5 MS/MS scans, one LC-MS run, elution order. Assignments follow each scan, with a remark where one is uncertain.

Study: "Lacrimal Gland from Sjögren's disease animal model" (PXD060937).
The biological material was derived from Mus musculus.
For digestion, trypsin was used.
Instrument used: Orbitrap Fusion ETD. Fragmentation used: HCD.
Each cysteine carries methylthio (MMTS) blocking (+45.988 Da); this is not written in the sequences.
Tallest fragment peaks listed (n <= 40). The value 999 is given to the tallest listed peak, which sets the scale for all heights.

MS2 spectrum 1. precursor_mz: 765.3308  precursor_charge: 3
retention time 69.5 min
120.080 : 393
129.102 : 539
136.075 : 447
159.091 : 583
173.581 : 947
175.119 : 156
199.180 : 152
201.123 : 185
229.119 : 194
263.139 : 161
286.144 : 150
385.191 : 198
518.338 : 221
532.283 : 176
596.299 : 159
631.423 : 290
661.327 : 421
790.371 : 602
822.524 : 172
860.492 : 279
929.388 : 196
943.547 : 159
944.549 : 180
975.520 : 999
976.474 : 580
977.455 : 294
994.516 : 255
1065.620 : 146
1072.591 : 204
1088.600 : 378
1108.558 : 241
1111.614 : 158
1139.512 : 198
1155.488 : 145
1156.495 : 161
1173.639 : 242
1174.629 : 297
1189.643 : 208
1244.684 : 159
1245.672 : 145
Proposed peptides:
* APWMEQEGPEYWEEQTQR (90%)
Modified residues: none
Chemical formula: C101H140N26O34S
Bond coverage: 6 of 17
Order taken from the database: A1-G8, P9-E10, Y11-W12, Q15-Q17
Peak annotations: immonium Y (136.075), immonium W (159.091), y1 (175.119), y4 (532.283), y5 (661.327), y6 (790.371), b8 (929.388), y8 (1139.512), b10 (1155.488), b10 13C (1156.495)

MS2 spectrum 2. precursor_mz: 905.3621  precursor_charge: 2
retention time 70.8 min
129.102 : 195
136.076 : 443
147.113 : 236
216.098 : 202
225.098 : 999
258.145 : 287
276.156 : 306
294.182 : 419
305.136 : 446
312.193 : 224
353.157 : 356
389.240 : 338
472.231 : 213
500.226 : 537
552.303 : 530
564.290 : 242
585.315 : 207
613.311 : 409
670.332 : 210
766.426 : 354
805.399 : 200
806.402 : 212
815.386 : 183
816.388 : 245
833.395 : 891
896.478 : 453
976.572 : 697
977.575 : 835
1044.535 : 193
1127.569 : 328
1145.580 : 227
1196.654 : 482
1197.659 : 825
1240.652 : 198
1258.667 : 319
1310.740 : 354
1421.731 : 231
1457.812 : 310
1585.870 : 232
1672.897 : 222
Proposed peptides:
* ETCTWFTDNYEQAR (60%)
Peak annotations: immonium Y (136.076)
Likely also present: HSQFIGYPITLYLEK, charge 2, m/z 904.98; its peaks: y1 (147.113), b2 (225.098), y2 (276.156), b3 (353.157), y3 (389.240), b4 (500.226), y4 (552.303), b5 (613.311), b6 (670.332), b7 (833.395), y8 (976.572), y10 (1196.654)

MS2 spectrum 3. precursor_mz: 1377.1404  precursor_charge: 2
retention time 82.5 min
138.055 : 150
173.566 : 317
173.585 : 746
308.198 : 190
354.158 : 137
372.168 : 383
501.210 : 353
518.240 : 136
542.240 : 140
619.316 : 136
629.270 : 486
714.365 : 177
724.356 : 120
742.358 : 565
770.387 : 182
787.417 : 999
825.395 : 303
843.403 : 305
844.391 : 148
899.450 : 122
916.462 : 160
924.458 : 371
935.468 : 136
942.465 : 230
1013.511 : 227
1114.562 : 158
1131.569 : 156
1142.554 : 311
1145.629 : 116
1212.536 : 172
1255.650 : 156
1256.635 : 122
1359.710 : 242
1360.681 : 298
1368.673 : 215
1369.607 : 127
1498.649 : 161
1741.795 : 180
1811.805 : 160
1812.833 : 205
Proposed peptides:
* AYHEQLTVAEITNACFEPANQMVK (99%)
Modified residues: only the fixed ones
Chemical formula: C119H185N31O38S3
Bond coverage: 13 of 23
Order taken from the database: A1-H3, T12-A14, C15-F16, P18-A19, N20-K24
Peak annotations: b3-H2O (354.158), b3 (372.168), b4 (501.210), int PANQM (542.240), y5 (619.316), b5 (629.270), a6 (714.365), b6 (742.358), y7-NH3 (770.387), y7 (787.417), b7-H2O (825.395), b7 (843.403), y8 (916.462), b8-H2O (924.458), b8 (942.465), b9 (1013.511), a10 (1114.562), b10 (1142.554), y10 (1212.536), b11 (1255.650), y13 (1498.649), y16 (1811.805)

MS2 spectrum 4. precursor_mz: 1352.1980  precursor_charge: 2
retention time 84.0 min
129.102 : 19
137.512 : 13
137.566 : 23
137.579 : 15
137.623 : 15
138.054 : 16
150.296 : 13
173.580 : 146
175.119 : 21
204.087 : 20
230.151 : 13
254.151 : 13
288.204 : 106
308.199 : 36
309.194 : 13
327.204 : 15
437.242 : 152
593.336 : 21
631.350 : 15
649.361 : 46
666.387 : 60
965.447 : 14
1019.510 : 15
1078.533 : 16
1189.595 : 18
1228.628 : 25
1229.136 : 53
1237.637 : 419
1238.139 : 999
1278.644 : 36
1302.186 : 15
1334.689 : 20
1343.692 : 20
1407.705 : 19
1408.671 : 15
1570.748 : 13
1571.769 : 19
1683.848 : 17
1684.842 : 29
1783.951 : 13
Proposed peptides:
* TKPPLEPGTVLYEAELSQFAEDIR (90%)
Modified residues: none
Chemical formula: C122H191N29O40
Bond coverage: 9 of 23
Order taken from the database: T1-K2, P4-E6, P7-V10, A14-D22
Peak annotations: y1 (175.119), b2 (230.151), y2 (288.204), int PPL (308.199), b3-H2O (309.194), b3 (327.204), int PPLE (437.242), int PGTVLY (631.350), b6-NH3 (649.361), b6 (666.387), y18^2 (1019.510), y10-H2O (1189.595), y22-H2O^2 (1228.628), y22-NH3^2 (1229.136), y22^2 (1237.637), y22^2 13C (1238.139), y11 (1278.644), parent-NH3^2 (1343.692), y12 (1407.705), y13 (1570.748), y14 (1683.848), y14 13C (1684.842)

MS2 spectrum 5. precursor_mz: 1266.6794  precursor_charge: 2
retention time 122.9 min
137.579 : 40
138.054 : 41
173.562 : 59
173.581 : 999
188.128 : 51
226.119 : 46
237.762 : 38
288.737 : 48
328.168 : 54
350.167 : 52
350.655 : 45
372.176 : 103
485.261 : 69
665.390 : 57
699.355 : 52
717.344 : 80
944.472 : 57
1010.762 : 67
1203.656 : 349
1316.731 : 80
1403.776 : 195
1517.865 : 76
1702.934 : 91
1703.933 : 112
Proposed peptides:
* MTLEELLGEISLPEAQLYELLK (90%)
Modified residues: none
Chemical formula: C115H190N24O37S
Bond coverage: 6 of 21
Order taken from the database: M1-L6, G8-I10, P13-L17, Y18-K22
Peak annotations: b3-H2O (328.168), int LEE (372.176), int LEEL (485.261), y5 (665.390), b6 (717.344), y10 (1203.656), y11 (1316.731), y12 (1403.776), y15 (1702.934), y15 13C (1703.933)